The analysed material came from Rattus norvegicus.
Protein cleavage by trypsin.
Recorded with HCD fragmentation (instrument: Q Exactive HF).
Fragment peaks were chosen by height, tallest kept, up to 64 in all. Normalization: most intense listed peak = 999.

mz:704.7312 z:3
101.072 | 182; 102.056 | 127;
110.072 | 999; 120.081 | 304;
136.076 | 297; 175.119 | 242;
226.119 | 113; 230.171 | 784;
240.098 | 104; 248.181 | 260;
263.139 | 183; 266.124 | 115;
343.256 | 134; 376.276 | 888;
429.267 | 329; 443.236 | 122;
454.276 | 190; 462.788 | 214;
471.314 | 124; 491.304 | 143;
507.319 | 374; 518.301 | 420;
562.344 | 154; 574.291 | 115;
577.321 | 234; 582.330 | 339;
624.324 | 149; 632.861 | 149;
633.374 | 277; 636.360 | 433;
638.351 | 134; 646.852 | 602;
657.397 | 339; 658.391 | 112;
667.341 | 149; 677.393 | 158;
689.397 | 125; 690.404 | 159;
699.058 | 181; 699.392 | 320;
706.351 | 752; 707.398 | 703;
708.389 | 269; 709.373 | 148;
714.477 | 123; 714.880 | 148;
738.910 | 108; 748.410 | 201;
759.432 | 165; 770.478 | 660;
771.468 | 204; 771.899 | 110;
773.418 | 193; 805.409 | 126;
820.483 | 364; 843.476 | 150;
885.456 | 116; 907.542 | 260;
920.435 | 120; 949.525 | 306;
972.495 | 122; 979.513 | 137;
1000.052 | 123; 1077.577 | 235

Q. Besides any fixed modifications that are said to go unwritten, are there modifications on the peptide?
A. Yes, it bears a TMT 6/10/11-plex tag on the N-terminus and a TMT 6/10/11-plex tag on K13.

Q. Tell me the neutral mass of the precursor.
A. Computed: 2111.172 Da. Method: (m/z − 1.00728) × 3.

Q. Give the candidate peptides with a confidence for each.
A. [+229.1629]-LQWLHQQELAEMK[+229.1629]
Confidence: 0.99

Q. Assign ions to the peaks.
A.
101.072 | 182 [Imm-Q]; 102.056 | 127 [Imm-E];
110.072 | 999 [Imm-H]; 120.081 | 304 [?];
136.076 | 297 [?]; 175.119 | 242 [?];
226.119 | 113 [?]; 230.171 | 784 [intact tag];
240.098 | 104 [?]; 248.181 | 260 [?];
263.139 | 183 [?]; 266.124 | 115 [internal HQ];
343.256 | 134 [b1]; 376.276 | 888 [y1];
429.267 | 329 [?]; 443.236 | 122 [?];
454.276 | 190 [b5++]; 462.788 | 214 [?];
471.314 | 124 [b2]; 491.304 | 143 [?];
507.319 | 374 [y2]; 518.301 | 420 [b6++];
562.344 | 154 [?]; 574.291 | 115 [?];
577.321 | 234 [?]; 582.330 | 339 [b7++];
624.324 | 149 [?]; 632.861 | 149 [?];
633.374 | 277 [?]; 636.360 | 433 [y3];
638.351 | 134 [?]; 646.852 | 602 [b8++];
657.397 | 339 [b3]; 658.391 | 112 [?];
667.341 | 149 [?]; 677.393 | 158 [?];
689.397 | 125 [y4-H2O]; 690.404 | 159 [?];
699.058 | 181 [precursor-NH3+++]; 699.392 | 320 [precursor-NH3+++ 13C];
706.351 | 752 [?]; 707.398 | 703 [y4];
708.389 | 269 [?]; 709.373 | 148 [?];
714.477 | 123 [?]; 714.880 | 148 [?];
738.910 | 108 [b10++]; 748.410 | 201 [?];
759.432 | 165 [?]; 770.478 | 660 [b4];
771.468 | 204 [?]; 771.899 | 110 [?];
773.418 | 193 [?]; 805.409 | 126 [?];
820.483 | 364 [y5]; 843.476 | 150 [?];
885.456 | 116 [y12++]; 907.542 | 260 [b5];
920.435 | 120 [?]; 949.525 | 306 [y6];
972.495 | 122 [?]; 979.513 | 137 [?];
1000.052 | 123 [?]; 1077.577 | 235 [y7]